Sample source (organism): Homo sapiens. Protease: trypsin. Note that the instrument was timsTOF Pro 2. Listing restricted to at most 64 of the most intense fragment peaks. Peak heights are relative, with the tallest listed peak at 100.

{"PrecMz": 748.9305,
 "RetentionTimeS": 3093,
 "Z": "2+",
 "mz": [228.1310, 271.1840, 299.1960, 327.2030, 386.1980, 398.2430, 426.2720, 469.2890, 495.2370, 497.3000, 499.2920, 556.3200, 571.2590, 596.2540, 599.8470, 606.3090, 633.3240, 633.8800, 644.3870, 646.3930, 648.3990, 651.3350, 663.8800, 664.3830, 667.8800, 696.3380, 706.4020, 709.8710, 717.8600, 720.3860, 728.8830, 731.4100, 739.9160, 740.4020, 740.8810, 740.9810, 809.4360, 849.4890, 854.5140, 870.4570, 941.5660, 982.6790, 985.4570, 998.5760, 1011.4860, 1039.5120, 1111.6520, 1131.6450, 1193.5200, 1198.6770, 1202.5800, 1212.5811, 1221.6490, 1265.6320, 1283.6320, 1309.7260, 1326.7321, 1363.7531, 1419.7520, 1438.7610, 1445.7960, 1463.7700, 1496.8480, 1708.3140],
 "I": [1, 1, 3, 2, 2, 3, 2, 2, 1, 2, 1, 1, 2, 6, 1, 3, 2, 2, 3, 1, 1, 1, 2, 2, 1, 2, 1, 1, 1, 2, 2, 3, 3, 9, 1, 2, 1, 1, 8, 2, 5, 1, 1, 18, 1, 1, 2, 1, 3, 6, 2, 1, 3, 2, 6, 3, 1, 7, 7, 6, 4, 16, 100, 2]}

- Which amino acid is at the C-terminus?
  R (arginine).

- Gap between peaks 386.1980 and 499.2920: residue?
  Delta = 113.0940; match: leucine or isoleucine (L/I) (residue mass 113.0841).

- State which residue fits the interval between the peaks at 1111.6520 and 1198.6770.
  The gap equals 87.0250 and corresponds to serine (S), which has a residue mass of 87.0320.

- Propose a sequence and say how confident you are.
  GIQSLGSPIKVNQR
Estimated confidence: 0.99

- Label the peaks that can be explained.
  m/z 1496.85: precursor
m/z 998.58: y9
m/z 740.40: b8
m/z 854.51: y7
m/z 1198.68: y11
m/z 941.57: y8
m/z 644.39: y5
m/z 1309.73: y12-17
m/z 739.92: precursor-18^2
m/z 664.38: y12^2 13C
m/z 1111.65: y10
m/z 426.27: int(SPIK)
m/z 386.20: b4
m/z 663.88: y12^2
m/z 599.85: y11^2
m/z 499.29: b5
m/z 1326.73: y12
m/z 556.32: b6

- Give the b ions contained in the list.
  b4, b5, b6 and b8.

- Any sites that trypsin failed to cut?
  The missed-cleavage count is 1, with no cut after K10.